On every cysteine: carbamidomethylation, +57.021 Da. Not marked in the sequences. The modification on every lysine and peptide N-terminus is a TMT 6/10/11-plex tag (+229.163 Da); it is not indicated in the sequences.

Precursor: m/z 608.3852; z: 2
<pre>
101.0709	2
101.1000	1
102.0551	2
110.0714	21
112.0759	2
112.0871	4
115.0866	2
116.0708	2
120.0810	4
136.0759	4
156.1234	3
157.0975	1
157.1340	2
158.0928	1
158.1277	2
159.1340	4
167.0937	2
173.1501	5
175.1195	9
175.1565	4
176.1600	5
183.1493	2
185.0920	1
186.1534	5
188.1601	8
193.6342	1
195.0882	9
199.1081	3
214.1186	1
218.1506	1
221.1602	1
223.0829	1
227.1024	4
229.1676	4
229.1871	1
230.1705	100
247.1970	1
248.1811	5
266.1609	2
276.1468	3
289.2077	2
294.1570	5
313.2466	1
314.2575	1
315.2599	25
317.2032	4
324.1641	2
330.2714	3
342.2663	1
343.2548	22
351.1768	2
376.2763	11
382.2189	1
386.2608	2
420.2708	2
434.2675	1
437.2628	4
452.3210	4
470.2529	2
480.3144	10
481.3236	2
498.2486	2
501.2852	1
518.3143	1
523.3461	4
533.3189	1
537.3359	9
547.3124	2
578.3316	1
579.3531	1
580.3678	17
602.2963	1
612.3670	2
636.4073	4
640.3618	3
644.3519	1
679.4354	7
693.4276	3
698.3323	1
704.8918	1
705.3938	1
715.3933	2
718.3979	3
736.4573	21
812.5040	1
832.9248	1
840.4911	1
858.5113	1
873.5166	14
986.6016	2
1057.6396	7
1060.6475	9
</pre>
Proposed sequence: IHGVGFK (confidence 0.99)
Molecular formula: C52[13C]8H96N12[15N]2O12
Monoisotopic mass: 1214.7541 Da
Matched intensity: 62%
Source protein: Large ribosomal subunit protein eL31 (Rpl31, P62900)
Protein positions: 33-39
Neutral mass: 1214.756 Da
Assignments: 110.0714 = imm H, 120.0810 = imm F, 214.1186 = int(GVG), 230.1705 = whole tag, 294.1570 = int(HGV), 315.2599 = a1, 343.2548 = b1, 351.1768 = int(HGVG), 376.2763 = y1, 437.2628 = y6^2+, 452.3210 = a2, 480.3144 = b2, 523.3461 = y2, 537.3359 = b3, 580.3678 = y3, 636.4073 = b4, 679.4354 = y4, 693.4276 = b5, 736.4573 = y5, 812.5040 = a6, 840.4911 = b6, 873.5166 = y6

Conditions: Organism(s): Mus musculus. The sample: strain: C3H/10T1/2; material: cell lysate; extract: 4xS1m aptamer RNA pulldown, RNase A eluate. Digestion protease: trypsin. MS instrument: LTQ Orbitrap Elite | fragmentation: HCD.